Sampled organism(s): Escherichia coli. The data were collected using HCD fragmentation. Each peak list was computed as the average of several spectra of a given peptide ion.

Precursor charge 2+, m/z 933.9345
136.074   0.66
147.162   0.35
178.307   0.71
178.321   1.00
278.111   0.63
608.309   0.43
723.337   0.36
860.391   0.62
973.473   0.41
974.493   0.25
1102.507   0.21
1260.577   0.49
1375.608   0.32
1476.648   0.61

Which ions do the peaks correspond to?
608.309 [y5]; 723.337 [y6]; 860.391 [y7]; 973.473 [y8]; 1102.507 [y9]; 1260.577 [y11]; 1375.608 [y12]; 1476.648 [y13]; 278.111 [b3]; 136.074 [immonium Y]

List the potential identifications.
GGYLTDGTELHDTNFAR
Confidence: secure
Close rivals: n/a